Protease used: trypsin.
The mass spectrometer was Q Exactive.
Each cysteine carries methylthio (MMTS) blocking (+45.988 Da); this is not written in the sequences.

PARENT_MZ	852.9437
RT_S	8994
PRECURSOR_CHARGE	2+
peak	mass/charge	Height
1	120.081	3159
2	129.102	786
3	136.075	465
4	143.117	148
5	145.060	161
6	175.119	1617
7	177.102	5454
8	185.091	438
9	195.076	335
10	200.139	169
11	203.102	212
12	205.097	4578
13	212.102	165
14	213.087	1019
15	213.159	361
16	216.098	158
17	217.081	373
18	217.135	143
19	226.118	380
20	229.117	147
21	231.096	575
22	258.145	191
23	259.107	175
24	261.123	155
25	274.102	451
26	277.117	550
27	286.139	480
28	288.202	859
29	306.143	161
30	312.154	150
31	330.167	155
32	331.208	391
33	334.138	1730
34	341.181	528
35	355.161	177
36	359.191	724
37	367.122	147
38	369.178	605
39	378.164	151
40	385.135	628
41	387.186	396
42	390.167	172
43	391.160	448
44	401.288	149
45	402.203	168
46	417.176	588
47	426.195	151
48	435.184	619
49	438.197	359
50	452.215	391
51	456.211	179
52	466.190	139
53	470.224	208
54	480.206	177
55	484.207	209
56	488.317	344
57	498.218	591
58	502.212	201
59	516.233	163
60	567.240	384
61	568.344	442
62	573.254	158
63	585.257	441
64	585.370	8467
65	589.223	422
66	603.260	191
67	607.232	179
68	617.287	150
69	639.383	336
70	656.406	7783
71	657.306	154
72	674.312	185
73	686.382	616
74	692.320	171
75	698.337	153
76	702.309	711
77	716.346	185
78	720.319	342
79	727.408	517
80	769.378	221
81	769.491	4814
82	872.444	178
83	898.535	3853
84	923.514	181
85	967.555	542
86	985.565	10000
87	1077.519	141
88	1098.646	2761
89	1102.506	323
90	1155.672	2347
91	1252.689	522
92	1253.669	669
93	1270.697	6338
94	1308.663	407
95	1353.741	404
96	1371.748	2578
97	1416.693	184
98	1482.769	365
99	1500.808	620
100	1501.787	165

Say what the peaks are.
985.565 [y9], 585.370 [y5], 656.406 [y6], 1270.697 [y12], 177.102 [a2], 769.491 [y7], 205.097 [b2], 898.535 [y8], 120.081 [Imm-F], 1098.646 [y10], 1371.748 [y13], 1155.672 [y11], 334.138 [b3], 175.119 [y1], 213.087 [internal-ET-H2O], 288.202 [y2], 702.309 [b7-H2O], 1253.669 [y12-NH3], 435.184 [b4], 686.382 [y13^2], 417.176 [b4-H2O], 231.096 [internal-ET], 277.117 [internal-FE], 967.555 [y9-H2O], 1252.689 [y12-H2O], 286.139 [internal-N(deam)GL], 274.102 [internal-TN(deam)G], 568.344 [y5-NH3], 185.091 [internal-PS], 589.223 [b6-H2O], 1353.741 [y13-H2O], 387.186 [internal-TN(deam)GL], 217.081 [internal-TN(deam)], 1482.769 [y14-H2O], 488.317 [y4], 720.319 [b7], 639.383 [y6-NH3], 1102.506 [b11-H2O], 203.102 [internal-ET-CO], 258.145 [internal-GLS], 607.232 [b6], 259.107 [internal-FE-H2O], 692.320 [a7], 306.143 [a3], 330.167 [internal-LSE], 378.164 [internal-FET], 312.154 [internal-LSE-H2O], 401.288 [y3]

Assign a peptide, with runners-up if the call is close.
GFETN(deam)GLSEIAPSILR
Posterior probability: 0.99
Alternative assignments: none in contention

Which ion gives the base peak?
The signal at m/z 985.565 is annotated y9: the last 9 residues (SEIAPSILR), charge 1+.

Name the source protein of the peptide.
Arrestin-related trafficking adapter 6 (ALY1, P36117), residues 51 to 66.